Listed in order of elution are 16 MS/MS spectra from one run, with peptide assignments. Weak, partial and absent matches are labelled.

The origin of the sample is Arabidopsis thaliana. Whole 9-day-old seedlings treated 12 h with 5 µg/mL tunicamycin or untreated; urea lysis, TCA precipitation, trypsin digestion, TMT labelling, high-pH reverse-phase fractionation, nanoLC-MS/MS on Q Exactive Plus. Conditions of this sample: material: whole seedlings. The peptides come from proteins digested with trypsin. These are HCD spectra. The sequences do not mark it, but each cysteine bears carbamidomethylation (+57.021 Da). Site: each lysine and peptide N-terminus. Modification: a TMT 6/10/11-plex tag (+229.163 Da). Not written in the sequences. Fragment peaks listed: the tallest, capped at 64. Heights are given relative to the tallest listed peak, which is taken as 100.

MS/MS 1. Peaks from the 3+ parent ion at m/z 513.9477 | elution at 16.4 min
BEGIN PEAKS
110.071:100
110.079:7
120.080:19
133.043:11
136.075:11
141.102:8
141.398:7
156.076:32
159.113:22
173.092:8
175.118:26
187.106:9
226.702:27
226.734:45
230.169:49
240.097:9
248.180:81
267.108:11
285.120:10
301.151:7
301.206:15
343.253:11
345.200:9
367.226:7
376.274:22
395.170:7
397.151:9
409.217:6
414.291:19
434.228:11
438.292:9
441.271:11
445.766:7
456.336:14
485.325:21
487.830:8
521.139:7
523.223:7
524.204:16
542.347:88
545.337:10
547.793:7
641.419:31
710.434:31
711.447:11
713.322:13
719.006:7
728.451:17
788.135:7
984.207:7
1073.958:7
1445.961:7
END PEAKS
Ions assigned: 110.071 immonium H, 542.347 b4, 230.169 cleaved tag, 156.076 y1, 710.434 b6-H2O, 641.419 b5, 159.113 internal VS-CO, 485.325 b3, 414.291 b2, 728.451 b6, 524.204 y4-NH3, 301.206 b1, 713.322 y6, 267.108 y2-H2O, 711.447 b6-H2O isotope, 285.120 y2, 187.106 internal VS, 173.092 internal TA, 301.151 internal TAQ, 395.170 y3-H2O, 523.223 y4-H2O
Proposed sequence: AIAGVSVTAQQEH (confidence 99%)

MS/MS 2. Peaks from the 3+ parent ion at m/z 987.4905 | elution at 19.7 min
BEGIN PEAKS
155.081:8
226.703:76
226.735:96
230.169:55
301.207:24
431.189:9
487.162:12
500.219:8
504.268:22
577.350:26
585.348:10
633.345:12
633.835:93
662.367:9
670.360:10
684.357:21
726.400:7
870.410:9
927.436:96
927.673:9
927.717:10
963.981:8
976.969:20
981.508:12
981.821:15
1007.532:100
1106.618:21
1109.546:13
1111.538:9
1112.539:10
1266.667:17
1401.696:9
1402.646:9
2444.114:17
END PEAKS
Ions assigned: 1007.532 y7, 927.436 b13^2+, 633.835 b8^2+, 230.169 cleaved tag, 577.350 y3, 301.207 b1, 504.268 y7^2+, 1106.618 y8, 684.357 b9^2+, 976.969 b14^2+, 1266.667 b8, 487.162 internal PNCD, 431.189 internal PGFE, 155.081 internal PG
Proposed sequence: AYGSGKEDTPNCDVPGFENSK at M+1 (confidence 90%)

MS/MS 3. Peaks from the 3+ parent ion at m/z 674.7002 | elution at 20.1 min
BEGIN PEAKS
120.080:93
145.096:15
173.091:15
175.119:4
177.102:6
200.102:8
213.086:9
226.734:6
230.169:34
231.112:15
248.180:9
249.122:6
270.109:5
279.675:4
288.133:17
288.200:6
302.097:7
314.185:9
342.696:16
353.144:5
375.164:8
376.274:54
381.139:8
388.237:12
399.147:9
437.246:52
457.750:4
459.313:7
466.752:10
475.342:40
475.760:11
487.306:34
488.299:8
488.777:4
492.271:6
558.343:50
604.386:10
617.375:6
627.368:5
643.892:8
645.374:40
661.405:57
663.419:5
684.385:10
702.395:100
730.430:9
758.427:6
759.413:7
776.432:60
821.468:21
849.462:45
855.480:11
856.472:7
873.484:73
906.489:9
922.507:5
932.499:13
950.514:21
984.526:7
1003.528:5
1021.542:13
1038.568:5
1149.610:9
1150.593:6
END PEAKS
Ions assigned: 702.395 b6, 120.080 immonium F, 873.484 y6, 776.432 y5, 661.405 y4, 376.274 y1, 437.246 y6^2+, 558.343 b4, 849.462 b7, 645.374 b5, 475.342 y2, 487.306 b3, 230.169 cleaved tag, 950.514 b8, 821.468 a7, 145.096 internal TA-CO, 231.112 internal FT-H2O, 173.091 internal TA, 1021.542 b9, 932.499 b8-H2O, 388.237 b2, 855.480 y6-H2O, 604.386 y3, 684.385 b6-H2O, 399.147 internal PN(+0.98)GE, 1149.610 b10, 213.086 internal PN(+0.98), 200.102 internal AQ, 459.313 a3, 856.472 y6-H2O isotope, 302.097 internal N(+0.98)GE, 249.122 internal FT, 617.375 a5, 758.427 y5-H2O, 492.271 y7-H2O^2+, 922.507 a8, 627.368 b5-H2O, 1003.528 b9-H2O, 270.109 internal PN(+0.98)G
Proposed sequence: GTVASGFTAQPN(+0.98)GEVK (confidence 90%)

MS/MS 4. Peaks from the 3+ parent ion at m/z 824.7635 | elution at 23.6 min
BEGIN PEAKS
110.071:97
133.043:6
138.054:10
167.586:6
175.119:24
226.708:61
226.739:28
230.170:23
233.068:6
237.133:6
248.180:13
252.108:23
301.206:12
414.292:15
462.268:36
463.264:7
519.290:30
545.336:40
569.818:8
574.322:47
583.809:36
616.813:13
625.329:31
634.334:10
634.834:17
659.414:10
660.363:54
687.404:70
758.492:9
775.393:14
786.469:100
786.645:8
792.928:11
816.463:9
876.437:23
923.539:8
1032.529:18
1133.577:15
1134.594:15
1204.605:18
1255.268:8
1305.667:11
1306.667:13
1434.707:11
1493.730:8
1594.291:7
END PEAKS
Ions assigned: 786.469 b5, 110.071 immonium H, 687.404 b4, 660.363 y6, 574.322 b3, 545.336 y5, 583.809 b8^2+, 462.268 b6^2+, 625.329 b9-H2O^2+, 519.290 b7^2+, 175.119 y1, 252.108 internal HN, 876.437 y8, 230.170 cleaved tag, 1032.529 y10, 1204.605 y12, 634.834 b9^2+ isotope, 1133.577 y11, 1134.594 y11 isotope, 414.292 b2, 775.393 y7, 1306.667 y13 isotope, 301.206 b1, 1434.707 y14, 1305.667 y13, 634.334 b9^2+, 659.414 a4, 923.539 b6, 133.043 immonium C(cam), 237.133 internal VH
Proposed sequence: AICIVHNETATGVTN(+0.98)DISAVR at M+1 (confidence 90%)

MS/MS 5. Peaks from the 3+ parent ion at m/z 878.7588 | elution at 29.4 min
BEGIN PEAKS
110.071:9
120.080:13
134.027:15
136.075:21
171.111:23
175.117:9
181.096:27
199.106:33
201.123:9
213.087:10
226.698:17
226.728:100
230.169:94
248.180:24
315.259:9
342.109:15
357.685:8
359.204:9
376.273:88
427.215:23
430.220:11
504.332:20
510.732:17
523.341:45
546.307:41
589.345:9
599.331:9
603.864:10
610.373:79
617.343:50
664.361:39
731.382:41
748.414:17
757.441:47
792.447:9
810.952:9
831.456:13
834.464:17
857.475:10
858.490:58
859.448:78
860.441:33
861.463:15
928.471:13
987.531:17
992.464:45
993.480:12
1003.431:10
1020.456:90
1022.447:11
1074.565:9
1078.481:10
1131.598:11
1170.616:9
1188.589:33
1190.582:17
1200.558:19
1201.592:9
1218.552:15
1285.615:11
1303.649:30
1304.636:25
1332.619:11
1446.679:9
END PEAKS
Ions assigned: 230.169 cleaved tag, 1020.456 b8, 376.273 y1, 610.373 y3, 858.490 y5, 617.343 b5, 757.441 y4, 523.341 y2, 992.464 a8, 546.307 b4, 731.382 b6, 199.106 internal PT, 1188.589 y9, 1303.649 y10, 181.096 internal PT-H2O, 1304.636 y10 isotope, 171.111 internal PT-CO, 427.215 internal PTID, 1200.558 b10-H2O, 987.531 y6, 1218.552 b10, 120.080 immonium F, 993.480 a8 isotope, 1131.598 y8, 1285.615 y10-H2O, 1003.431 b8-NH3, 589.345 a5, 1446.679 b12, 599.331 b5-H2O, 1074.565 y7
Proposed sequence: GTGTANQ(+0.98)CPTIDGGSETFSFK (confidence 95%)

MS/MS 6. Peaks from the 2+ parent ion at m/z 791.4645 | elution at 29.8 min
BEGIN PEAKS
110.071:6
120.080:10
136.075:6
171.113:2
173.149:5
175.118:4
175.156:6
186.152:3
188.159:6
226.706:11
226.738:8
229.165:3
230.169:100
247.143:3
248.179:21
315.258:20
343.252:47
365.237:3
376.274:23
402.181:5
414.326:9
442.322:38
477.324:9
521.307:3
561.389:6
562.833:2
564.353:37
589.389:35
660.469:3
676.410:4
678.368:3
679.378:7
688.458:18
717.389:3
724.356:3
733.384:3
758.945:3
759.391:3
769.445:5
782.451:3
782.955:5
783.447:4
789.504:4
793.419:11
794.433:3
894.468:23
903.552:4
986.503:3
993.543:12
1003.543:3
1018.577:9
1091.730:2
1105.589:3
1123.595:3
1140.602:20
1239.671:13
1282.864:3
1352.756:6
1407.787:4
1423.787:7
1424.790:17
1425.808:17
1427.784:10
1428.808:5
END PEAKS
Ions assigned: 230.169 cleaved tag, 343.252 b1, 442.322 b2, 564.353 y3, 589.389 b3, 894.468 y6, 376.274 y1, 1140.602 y8, 315.258 a1, 688.458 b4, 1239.671 y9, 993.543 y7, 793.419 y5, 120.080 immonium F, 414.326 a2, 1018.577 b7, 477.324 y2, 679.378 y4, 561.389 a3, 782.955 precursor-NH3^2+, 783.447 precursor-NH3^2+ isotope, 903.552 b6, 789.504 b5, 660.469 a4, 782.451 precursor-H2O^2+, 794.433 y5 isotope, 247.143 internal VF
Proposed sequence: LVFVTNN(+0.98)STK (confidence 99%)

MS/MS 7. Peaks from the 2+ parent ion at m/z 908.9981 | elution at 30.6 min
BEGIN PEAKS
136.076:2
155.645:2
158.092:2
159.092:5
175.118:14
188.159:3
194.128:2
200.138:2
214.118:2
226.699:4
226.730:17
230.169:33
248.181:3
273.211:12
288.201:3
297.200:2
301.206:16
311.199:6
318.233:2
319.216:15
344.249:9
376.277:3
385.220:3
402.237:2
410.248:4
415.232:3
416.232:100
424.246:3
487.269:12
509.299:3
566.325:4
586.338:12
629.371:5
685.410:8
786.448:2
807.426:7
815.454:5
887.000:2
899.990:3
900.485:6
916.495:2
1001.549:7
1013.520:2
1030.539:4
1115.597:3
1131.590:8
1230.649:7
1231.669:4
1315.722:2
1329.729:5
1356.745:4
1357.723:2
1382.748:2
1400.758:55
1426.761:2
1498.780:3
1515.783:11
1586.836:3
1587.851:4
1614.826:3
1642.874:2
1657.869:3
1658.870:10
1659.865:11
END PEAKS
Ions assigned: 416.232 b2, 1400.758 y13, 230.169 cleaved tag, 301.206 b1, 175.118 y1, 273.211 a1, 586.338 b4, 487.269 b3, 1515.783 y14, 685.410 b5, 1131.590 y10, 1001.549 b8, 1230.649 y11, 900.485 b7, 629.371 y6, 159.092 immonium W, 815.454 y7, 1329.729 y12, 1030.539 y9, 1231.669 y11 isotope, 385.220 y3-NH3, 1498.780 y14-NH3, 899.990 precursor-NH3^2+, 288.201 y2, 214.118 internal VN, 1013.520 y9-NH3, 158.092 y1-NH3, 916.495 y8, 786.448 b6, 1382.748 y13-H2O, 402.237 y3
Proposed sequence: AN(+0.98)AVVTNTWGAVNLR at M+1 (confidence 90%)

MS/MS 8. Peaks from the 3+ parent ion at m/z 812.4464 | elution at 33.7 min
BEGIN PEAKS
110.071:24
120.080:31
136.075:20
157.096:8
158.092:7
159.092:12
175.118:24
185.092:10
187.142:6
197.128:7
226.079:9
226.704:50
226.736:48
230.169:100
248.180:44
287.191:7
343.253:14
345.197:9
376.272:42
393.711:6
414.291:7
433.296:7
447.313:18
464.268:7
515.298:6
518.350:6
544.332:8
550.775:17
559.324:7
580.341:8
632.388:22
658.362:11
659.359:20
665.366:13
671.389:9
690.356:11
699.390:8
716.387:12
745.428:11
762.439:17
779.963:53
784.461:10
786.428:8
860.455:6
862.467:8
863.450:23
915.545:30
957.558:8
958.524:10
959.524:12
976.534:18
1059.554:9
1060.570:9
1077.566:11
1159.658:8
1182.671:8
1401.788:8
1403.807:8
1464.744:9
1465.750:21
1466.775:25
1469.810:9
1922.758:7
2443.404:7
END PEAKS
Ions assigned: 230.169 cleaved tag, 376.272 y1, 120.080 immonium F, 915.545 y7, 863.450 b6, 632.388 y4, 659.359 b4, 976.534 b7, 447.313 y2, 343.253 b1, 716.387 b5, 959.524 b7-NH3, 1077.566 b8, 958.524 b7-H2O, 1060.570 b8-NH3, 1059.554 b8-H2O, 544.332 b3, 518.350 y3
Proposed sequence: INSN(+0.98)GFLTINSQPSVNAAK at M+1 (confidence 90%)

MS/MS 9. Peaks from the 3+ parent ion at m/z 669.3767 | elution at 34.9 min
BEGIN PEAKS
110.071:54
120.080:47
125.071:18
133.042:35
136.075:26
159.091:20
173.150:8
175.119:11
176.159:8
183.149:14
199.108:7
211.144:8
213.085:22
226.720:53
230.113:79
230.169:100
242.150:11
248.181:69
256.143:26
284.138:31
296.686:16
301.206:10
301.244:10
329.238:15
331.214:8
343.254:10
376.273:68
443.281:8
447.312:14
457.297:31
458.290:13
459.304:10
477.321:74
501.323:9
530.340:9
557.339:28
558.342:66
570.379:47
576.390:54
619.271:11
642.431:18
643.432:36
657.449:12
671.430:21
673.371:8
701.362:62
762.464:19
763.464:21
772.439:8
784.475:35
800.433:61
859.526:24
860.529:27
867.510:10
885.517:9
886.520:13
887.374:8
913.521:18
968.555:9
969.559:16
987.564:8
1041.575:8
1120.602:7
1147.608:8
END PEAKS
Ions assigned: 230.169 cleaved tag, 477.321 y2, 376.273 y1, 576.390 y3, 570.379 b3, 784.475 b5, 133.042 immonium C(cam), 457.297 b2, 860.529 y5 isotope, 859.526 y5, 763.464 y4 isotope, 159.091 immonium W, 762.464 y4, 969.559 b7-NH3, 329.238 b1, 886.520 b6 isotope, 459.304 y2-H2O, 301.244 a1, 867.510 b6-H2O, 885.517 b6, 968.555 b7-H2O, 1120.602 y7
Proposed sequence: VQIVDTTCPWVTK at M+1 (confidence 99%)

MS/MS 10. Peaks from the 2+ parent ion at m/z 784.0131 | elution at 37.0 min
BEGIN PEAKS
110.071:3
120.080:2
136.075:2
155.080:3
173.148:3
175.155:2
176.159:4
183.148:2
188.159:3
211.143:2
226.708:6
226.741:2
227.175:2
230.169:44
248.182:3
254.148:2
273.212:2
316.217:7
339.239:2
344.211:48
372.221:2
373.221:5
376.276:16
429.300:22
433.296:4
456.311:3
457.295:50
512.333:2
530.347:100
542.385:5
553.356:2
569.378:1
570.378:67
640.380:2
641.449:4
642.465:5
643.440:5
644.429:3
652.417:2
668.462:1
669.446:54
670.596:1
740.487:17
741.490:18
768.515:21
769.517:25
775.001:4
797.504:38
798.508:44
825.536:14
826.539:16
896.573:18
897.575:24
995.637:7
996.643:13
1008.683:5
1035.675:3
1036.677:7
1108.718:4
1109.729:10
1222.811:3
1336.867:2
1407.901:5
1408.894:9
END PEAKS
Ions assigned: 530.347 y3, 570.378 b3, 669.446 b4, 457.295 b2, 344.211 b1, 230.169 cleaved tag, 897.575 y7 isotope, 429.300 a2, 896.573 y7, 376.276 y1, 996.643 y8 isotope, 1109.729 y9 isotope, 1036.677 b8 isotope, 316.217 a1, 995.637 y8, 542.385 a3, 641.449 a4, 433.296 y2, 1108.718 y9, 155.080 internal GP, 1035.675 b8, 227.175 internal IL, 652.417 b4-NH3, 254.148 internal GPV, 512.333 y3-H2O, 553.356 b3-NH3
Proposed sequence: NILVIGPVPGK at M+2 (confidence 99%)

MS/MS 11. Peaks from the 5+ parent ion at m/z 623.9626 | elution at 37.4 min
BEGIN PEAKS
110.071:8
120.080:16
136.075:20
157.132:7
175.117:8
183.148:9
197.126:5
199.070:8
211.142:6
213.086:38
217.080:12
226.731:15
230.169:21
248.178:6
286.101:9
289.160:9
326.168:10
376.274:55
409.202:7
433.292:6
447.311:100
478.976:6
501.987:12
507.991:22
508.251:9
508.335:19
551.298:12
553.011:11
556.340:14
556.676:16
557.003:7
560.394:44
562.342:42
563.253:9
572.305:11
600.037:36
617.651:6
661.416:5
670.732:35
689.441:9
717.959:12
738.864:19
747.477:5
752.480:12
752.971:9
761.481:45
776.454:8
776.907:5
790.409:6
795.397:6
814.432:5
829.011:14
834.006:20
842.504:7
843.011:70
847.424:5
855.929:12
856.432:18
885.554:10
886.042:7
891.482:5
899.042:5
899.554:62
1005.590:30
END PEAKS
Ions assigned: 447.311 y2, 843.011 b8^2+, 899.554 b9^2+, 376.274 y1, 761.481 b7^2+, 560.394 y3, 562.342 b8^3+, 213.086 internal PD, 600.037 b9^3+, 670.732 b11^3+, 1005.590 b11^2+, 507.991 b7^3+, 230.169 cleaved tag, 136.075 immonium Y, 834.006 b8-H2O^2+, 508.335 b7^3+ isotope, 120.080 immonium F, 717.959 b6^2+, 217.080 internal TD, 752.480 b7-H2O^2+, 326.168 internal LPD, 183.148 internal LP-CO, 689.441 y4, 752.971 b7-NH3^2+, 199.070 internal TD-H2O, 211.142 internal LP, 478.976 b6^3+, 661.416 b5^2+
Proposed sequence: KKFETLSYLPDLTDSELAK at M+1 (confidence 90%)

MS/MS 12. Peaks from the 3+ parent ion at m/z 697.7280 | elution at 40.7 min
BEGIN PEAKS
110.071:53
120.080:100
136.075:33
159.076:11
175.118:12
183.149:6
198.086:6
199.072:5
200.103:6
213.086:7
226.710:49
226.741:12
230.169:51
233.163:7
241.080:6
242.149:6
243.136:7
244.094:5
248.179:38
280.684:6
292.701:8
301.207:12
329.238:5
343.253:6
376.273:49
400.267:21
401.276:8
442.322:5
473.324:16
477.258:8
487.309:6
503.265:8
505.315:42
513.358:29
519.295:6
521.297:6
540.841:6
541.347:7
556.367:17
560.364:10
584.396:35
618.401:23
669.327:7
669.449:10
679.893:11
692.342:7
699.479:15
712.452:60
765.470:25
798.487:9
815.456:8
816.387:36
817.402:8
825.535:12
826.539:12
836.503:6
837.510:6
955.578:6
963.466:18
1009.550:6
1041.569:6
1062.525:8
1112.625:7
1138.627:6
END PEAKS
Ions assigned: 120.080 immonium F, 712.452 b5, 230.169 cleaved tag, 376.273 y1, 505.315 y2, 584.396 b4, 513.358 b3, 765.470 y4, 618.401 y3, 826.539 b6 isotope, 301.207 b1, 825.535 b6, 243.136 internal LE, 487.309 y2-H2O, 200.103 internal AQ, 837.510 y5 isotope, 836.503 y5, 242.149 internal QL, 244.094 internal GN(+0.98)A
Proposed sequence: AVIAQLEEGN(+0.98)AFLEK (confidence 80%) / AVIAQLEEGNAFLEK at M+1 (confidence 10%)

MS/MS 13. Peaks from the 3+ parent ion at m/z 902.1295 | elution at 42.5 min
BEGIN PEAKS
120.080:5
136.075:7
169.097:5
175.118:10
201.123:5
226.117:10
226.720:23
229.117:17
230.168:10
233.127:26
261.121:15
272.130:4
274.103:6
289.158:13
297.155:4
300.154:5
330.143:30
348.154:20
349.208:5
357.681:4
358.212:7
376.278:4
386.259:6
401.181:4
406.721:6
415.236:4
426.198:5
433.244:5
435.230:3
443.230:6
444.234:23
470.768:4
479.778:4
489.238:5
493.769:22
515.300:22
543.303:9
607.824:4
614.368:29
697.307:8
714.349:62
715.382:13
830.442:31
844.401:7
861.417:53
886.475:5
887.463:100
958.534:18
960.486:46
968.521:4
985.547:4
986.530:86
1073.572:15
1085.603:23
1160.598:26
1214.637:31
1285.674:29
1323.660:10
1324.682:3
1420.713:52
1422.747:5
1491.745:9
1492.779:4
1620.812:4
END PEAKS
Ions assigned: 714.349 y6, 861.417 y7, 1420.713 y12, 960.486 y8, 330.143 internal PYS-H2O, 614.368 b4, 233.127 internal PY-CO, 1160.598 y10, 515.300 b3, 348.154 internal PYS, 229.117 internal VE, 1073.572 y9, 261.121 internal PY, 289.158 y2, 1323.660 y11, 226.117 internal PQ, 175.118 y1, 230.168 cleaved tag, 1491.745 y13, 136.075 immonium Y, 386.259 b2, 300.154 internal VEA, 489.238 y4, 120.080 immonium F, 426.198 internal PQAE, 201.123 internal VT, 886.475 b7, 169.097 internal AP, 297.155 internal PQA, 272.130 y2-NH3, 985.547 b8, 968.521 b8-NH3, 357.681 y6^2+, 1324.682 y11 isotope
Proposed sequence: GVEVTNGVVEAPYSIVFPQAENR (confidence 90%)

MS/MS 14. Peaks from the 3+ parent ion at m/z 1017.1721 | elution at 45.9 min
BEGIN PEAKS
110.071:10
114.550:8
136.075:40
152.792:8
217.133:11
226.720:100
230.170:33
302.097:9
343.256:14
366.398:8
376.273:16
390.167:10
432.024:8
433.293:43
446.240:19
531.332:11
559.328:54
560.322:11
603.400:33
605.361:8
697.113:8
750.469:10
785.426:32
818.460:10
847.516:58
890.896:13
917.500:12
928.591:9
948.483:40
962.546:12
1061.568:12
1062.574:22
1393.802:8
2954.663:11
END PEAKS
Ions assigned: 847.516 y6, 559.328 b3, 433.293 y2, 136.075 immonium Y, 948.483 b6, 603.400 y4, 230.170 cleaved tag, 785.426 b5, 446.240 b2, 376.273 y1, 962.546 y7, 1061.568 b7, 531.332 a3, 560.322 b3 isotope, 750.469 y5, 390.167 internal PEY, 302.097 internal N(+0.98)GE
Proposed sequence: SEIPEYLN(+0.98)GEVAGDYGYDPFGLGK (confidence 75%) / SEIPEYLNGEVAGDYGYDPFGLGK at M+1 (confidence 10%)

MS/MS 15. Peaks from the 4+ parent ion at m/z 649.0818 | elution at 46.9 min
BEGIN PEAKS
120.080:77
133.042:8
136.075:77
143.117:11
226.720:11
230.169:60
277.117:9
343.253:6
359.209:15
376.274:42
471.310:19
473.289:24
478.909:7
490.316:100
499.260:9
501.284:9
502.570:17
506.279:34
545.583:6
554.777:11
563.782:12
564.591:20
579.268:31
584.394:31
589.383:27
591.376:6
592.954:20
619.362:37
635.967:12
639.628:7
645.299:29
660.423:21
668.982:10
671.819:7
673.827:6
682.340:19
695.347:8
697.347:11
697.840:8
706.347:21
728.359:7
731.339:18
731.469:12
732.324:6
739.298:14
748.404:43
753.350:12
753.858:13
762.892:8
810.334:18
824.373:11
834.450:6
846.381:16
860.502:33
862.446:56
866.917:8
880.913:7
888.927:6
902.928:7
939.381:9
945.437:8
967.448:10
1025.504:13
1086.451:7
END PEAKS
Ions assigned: no assignments
Proposed sequence: not identified

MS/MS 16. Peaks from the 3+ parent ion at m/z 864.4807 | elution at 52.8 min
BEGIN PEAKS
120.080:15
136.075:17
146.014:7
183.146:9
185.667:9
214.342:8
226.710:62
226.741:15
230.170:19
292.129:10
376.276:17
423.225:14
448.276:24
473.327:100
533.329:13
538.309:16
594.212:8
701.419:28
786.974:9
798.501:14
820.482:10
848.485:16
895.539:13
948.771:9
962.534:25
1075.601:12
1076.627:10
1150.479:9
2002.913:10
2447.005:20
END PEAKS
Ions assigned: 473.327 y2, 701.419 b5, 962.534 b7, 448.276 y6^2+, 230.170 cleaved tag, 136.075 immonium Y, 376.276 y1, 848.485 b6, 120.080 immonium F, 423.225 internal PPLD, 798.501 y5, 895.539 y6, 533.329 b3, 1075.601 b8, 292.129 internal YQ, 820.482 a6
Proposed sequence: FVGPAFNLYQLDTPPLDPK at M+1 (confidence 99%)